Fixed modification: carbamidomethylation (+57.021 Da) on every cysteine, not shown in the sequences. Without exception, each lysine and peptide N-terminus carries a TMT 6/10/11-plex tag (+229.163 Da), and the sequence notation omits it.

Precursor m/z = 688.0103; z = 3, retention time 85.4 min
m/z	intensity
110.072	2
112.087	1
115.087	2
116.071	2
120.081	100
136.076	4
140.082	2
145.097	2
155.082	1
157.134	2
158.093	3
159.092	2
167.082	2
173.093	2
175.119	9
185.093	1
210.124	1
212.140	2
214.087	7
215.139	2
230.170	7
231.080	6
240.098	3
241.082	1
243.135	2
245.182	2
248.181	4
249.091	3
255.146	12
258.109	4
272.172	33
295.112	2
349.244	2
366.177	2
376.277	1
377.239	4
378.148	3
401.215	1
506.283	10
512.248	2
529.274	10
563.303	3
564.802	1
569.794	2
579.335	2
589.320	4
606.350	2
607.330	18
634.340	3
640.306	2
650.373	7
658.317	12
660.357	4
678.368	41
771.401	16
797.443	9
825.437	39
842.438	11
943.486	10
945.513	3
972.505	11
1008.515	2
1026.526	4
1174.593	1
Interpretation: FETAFFM(ox)TALEQEPR, 99%
Molecular formula: C91[13C]4H141N20[15N]O28S | Share of listed intensity explained: 87% | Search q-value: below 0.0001 | Protein match: GH04973p (Dmel\CG10194, Q9VIV6) | Protein positions: 191-205 | Taxon: Drosophila melanogaster | Precursor neutral mass: 2061.009 Da | Stretches of unproven order: none
Identified fragments:
110.072	2	?
112.087	1	immonium R-NH3
115.087	2	?
116.071	2	?
120.081	100	immonium F
136.076	4	?
140.082	2	?
145.097	2	int(TA-CO)
155.082	1	int(TA-H2O)
157.134	2	?
158.093	3	y1-NH3
159.092	2	?
167.082	2	?
173.093	2	int(TA)
175.119	9	y1
185.093	1	?
210.124	1	?
212.140	2	?
214.087	7	?
215.139	2	int(LE-CO)
230.170	7	intact tag
231.080	6	int(M(ox)T-H2O)
240.098	3	int(EQ-H2O)
241.082	1	?
243.135	2	int(LE)
245.182	2	?
248.181	4	?
249.091	3	int(M(ox)T)
255.146	12	y2-NH3
258.109	4	int(EQ)
272.172	33	y2
295.112	2	int(FM(ox))
349.244	2	a1
366.177	2	?
376.277	1	?
377.239	4	b1
378.148	3	?
401.215	1	y3
506.283	10	b2
512.248	2	y4-NH3
529.274	10	y4
563.303	3	?
564.802	1	?
569.794	2	?
579.335	2	a3
589.320	4	b3-H2O
606.350	2	?
607.330	18	b3
634.340	3	?
640.306	2	y5-H2O
650.373	7	a4
658.317	12	y5
660.357	4	b4-H2O
678.368	41	b4
771.401	16	y6
797.443	9	a5
825.437	39	b5
842.438	11	y7
943.486	10	y8
945.513	3	?
972.505	11	b6
1008.515	2	?
1026.526	4	y9-CH4SO
1174.593	1	?

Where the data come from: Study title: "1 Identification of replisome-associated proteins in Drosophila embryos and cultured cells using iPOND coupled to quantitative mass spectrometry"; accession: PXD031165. Source organism: Drosophila melanogaster. The proteins underwent trypsin digestion. Dissociation method: HCD.